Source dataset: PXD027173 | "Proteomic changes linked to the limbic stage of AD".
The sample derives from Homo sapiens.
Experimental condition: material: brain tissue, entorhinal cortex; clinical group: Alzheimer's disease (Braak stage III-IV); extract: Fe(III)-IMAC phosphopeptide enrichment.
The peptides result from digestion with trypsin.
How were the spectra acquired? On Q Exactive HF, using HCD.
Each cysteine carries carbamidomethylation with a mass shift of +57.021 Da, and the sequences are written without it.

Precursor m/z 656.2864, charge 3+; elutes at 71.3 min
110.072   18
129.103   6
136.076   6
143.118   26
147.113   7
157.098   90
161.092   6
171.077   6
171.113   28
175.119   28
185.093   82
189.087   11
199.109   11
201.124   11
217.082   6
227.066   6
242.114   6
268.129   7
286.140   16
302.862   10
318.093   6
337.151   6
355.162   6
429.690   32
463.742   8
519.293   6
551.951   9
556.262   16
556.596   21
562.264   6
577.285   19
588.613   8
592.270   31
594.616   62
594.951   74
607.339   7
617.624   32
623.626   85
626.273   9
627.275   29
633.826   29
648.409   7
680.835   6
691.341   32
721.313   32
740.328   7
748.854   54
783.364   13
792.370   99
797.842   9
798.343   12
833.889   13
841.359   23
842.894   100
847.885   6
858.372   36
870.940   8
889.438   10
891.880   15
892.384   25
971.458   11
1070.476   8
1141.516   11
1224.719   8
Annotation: {"imm. H": 110.072, "a2": 157.098, "internal TS-CO": 161.092, "internal TS-H2O": 171.077, "internal PT-CO": 171.113, "y1": 175.119, "b2": 185.093, "internal TS": 189.087, "internal PT": 199.109, "internal ES": 217.082, "b3-H2O": 268.129, "b3": 286.140, "internal SDD": 318.093, "b4-H2O": 355.162, "y7 2+": 429.690, "y10-H3PO4 2+": 577.285, "y5": 592.270, "prec-H3PO4 3+": 623.626, "y10 2+": 626.273, "y16 3+": 627.275, "y11-H3PO4 2+": 633.826, "y12-H3PO4 2+": 691.341, "y6": 721.313, "y12 2+": 740.328, "y13-H3PO4 2+": 748.854, "y14-H3PO4 2+": 792.370, "y13 2+": 797.842, "y13 2+ 13C": 798.343, "y14 2+": 841.359, "y15-H3PO4 2+": 842.894, "b16-H3PO4 2+": 847.885, "y7": 858.372, "y15 2+": 891.880, "y15 2+ 13C": 892.384, "y8": 971.458}
Rank 1: SPTSDDIS[Phospho]LLHESQSDR
Probability correct: 0.99
PTMs: phosphorylation on S8
Molecular formula: C76H124N23O36P
Calculated monoisotopic mass: 1965.8317 Da
Backbone bonds with an ion: 11 of 16
Protein match: RING finger protein 11 (RNF11, Q9Y3C5)
Residues: 7-23
Species: Homo sapiens
Measured neutral mass: 1965.837 Da